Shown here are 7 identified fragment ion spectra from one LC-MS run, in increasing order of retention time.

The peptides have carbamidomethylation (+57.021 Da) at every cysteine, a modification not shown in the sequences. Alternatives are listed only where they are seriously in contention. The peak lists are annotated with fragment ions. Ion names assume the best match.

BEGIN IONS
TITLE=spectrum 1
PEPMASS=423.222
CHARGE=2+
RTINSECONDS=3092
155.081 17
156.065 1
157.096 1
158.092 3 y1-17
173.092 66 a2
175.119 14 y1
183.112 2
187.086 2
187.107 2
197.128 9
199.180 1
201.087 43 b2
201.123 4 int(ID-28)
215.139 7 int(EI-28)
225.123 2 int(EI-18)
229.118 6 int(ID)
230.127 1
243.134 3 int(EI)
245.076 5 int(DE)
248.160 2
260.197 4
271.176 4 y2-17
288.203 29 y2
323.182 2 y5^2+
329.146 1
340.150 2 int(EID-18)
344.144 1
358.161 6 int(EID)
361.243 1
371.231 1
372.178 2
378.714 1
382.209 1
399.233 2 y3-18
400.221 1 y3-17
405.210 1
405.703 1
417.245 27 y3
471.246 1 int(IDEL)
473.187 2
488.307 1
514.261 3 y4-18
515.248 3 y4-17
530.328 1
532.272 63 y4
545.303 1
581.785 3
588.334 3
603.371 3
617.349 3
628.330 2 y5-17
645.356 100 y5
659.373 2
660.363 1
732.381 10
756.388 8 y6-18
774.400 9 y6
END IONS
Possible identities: {"AEIDELR": "99%"}
Chemical formula: C35H60N10O14; Backbone bonds with an ion: 6 of 6; Protein match: Glutamine synthetase (glnA, O66514); Position in protein: 449-455

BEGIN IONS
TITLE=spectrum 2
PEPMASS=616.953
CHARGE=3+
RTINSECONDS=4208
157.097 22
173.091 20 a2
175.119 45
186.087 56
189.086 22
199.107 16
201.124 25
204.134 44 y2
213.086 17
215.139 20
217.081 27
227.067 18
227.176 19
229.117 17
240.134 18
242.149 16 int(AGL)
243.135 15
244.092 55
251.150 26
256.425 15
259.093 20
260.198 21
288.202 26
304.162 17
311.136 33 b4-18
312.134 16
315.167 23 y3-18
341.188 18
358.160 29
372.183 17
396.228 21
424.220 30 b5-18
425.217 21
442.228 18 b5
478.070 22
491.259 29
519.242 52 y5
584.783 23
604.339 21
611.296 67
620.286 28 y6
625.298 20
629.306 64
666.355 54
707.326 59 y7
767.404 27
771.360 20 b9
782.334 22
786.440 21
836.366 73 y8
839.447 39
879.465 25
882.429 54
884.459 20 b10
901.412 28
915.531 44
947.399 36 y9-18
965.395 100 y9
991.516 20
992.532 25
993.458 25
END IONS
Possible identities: {"EAAGLAGSNIEESTGEEGK": "90%"}
Chemical formula: C74H121N21O34; Backbone bonds with an ion: 8 of 18; Protein match: Protein RecA (recA, O67905); Position in protein: 327-345

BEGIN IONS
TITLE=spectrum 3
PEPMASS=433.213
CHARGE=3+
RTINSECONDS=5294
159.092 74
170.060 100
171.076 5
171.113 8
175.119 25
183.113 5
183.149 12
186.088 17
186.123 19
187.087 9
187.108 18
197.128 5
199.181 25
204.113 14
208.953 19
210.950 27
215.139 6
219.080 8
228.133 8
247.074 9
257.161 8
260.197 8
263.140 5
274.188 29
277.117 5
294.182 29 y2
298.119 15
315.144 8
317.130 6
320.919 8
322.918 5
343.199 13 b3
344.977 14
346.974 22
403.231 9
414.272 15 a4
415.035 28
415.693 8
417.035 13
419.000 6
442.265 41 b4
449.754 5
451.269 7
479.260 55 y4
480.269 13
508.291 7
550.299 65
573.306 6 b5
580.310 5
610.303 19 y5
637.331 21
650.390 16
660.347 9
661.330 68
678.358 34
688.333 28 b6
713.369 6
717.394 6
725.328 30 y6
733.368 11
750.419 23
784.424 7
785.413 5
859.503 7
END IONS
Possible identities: {"KVDVMDMGQFK": "99%"}
Chemical formula: C56H92N14O17S2; Backbone bonds with an ion: 6 of 10; Protein match: Ferredoxin oxidoreductase beta subunit (forB2, O67230); Position in protein: 32-42

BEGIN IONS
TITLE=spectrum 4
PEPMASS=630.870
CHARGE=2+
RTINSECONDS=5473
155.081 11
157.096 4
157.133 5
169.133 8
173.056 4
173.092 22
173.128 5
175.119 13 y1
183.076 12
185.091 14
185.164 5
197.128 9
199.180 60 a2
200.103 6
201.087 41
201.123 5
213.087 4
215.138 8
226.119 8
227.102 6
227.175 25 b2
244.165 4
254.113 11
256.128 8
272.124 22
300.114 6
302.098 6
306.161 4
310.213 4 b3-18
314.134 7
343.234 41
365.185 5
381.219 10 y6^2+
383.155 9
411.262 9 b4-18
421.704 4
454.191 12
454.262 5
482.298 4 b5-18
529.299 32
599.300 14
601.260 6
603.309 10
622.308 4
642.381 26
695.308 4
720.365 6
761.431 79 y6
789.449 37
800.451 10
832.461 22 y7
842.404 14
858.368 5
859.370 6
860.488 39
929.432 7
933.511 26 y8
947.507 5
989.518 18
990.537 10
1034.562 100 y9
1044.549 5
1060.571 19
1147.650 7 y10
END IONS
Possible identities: {"IITTAPNVIYR": "99%"}
Chemical formula: C58H97N15O16; Backbone bonds with an ion: 6 of 10; Protein match: Elongation factor 4 (lepA, O67618); Position in protein: 365-375
Likely co-fragmented peptide: EAAEAFLGEPVK/2 at m/z 630.83, with 201.09 (b2), 272.12 (b3), 343.23 (y3), 529.30 (y5), 642.38 (y6), 789.45 (y7), 860.49 (y8), 1060.57 (y10)

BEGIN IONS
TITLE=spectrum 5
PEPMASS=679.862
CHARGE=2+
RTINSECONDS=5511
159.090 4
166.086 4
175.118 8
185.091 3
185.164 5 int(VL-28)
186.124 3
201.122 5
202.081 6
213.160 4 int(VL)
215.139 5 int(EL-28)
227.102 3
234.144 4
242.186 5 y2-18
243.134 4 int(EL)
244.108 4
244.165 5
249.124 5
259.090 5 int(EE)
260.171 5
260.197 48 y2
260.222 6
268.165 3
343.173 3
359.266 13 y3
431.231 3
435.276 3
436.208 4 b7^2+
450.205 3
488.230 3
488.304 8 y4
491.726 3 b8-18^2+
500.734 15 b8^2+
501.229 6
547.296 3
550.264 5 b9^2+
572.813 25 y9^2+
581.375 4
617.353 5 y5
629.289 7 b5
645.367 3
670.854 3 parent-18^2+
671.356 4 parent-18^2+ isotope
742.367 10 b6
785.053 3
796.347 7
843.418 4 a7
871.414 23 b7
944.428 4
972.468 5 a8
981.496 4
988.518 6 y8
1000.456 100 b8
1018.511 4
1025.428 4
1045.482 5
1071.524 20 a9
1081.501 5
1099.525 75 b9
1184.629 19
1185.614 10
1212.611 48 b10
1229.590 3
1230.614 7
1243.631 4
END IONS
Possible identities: {"VDREELEEVLK": "99%"}
Chemical formula: C58H99N15O22; Backbone bonds with an ion: 8 of 10; Protein match: Beta sliding clamp (dnaN, O67725); Position in protein: 5-15

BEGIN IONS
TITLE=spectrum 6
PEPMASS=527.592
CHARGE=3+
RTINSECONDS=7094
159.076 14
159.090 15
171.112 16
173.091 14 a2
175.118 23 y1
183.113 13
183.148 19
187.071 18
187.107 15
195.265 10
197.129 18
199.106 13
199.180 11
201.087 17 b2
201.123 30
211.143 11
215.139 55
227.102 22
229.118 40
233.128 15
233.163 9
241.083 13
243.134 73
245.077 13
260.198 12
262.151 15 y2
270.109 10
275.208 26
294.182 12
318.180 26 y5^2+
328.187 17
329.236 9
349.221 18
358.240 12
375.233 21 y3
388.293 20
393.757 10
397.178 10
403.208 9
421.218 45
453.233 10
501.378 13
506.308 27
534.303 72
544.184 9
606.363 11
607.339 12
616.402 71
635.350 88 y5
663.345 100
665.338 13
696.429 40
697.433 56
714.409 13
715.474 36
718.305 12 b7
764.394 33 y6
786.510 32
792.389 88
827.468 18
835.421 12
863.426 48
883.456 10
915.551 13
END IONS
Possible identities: {"AEGMTEVVEPYLSR": "99%"}
Chemical formula: C68H109N17O24S; Backbone bonds with an ion: 7 of 13; Protein match: 3-phosphoshikimate 1-carboxyvinyltransferase (aroA, O67494); Position in protein: 178-191
Likely co-fragmented peptide: RYTLEEAVDLLKK/3 at m/z 526.64, with 275.21 (y2), 388.29 (y3), 421.22 (b3), 501.38 (y4), 534.30 (b4), 616.40 (y5), 663.35 (b5), 715.47 (y6), 786.51 (y7), 792.39 (b6), 863.43 (b7), 915.55 (y8)

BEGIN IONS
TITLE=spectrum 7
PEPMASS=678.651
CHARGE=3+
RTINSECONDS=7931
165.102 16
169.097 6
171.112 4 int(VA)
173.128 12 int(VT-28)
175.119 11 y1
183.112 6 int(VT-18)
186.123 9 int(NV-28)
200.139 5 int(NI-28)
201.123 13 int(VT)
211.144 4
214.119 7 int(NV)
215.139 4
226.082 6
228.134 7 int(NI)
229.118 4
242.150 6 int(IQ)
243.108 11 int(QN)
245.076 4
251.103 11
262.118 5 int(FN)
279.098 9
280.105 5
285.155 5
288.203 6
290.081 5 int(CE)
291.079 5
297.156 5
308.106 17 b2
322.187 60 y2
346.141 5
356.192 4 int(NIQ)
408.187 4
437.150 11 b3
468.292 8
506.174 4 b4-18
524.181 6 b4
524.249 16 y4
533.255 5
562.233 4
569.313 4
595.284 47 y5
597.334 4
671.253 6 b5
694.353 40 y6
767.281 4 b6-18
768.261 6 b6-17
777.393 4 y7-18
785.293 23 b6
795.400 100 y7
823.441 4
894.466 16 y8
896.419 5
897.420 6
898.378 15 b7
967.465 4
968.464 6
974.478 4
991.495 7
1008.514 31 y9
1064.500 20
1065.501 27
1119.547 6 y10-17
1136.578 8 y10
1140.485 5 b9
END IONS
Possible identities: {"FCESFNIQNVTVASDFR": "99%"}
Chemical formula: C89H132N24O29S; Backbone bonds with an ion: 14 of 16; Protein match: Thiol peroxidase (tpx, O66780); Position in protein: 94-110

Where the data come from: Species sampled: Aquifex aeolicus. Recorded for this sample: strain: VF5; material: cells; medium: SME mineral medium with thiosulfate under H2/CO2; time: late exponential phase; extract: total protein extract (5% SDS), S-Trap digestion. The protease here was trypsin. Mass spectrometer Q Exactive, fragmentation HCD.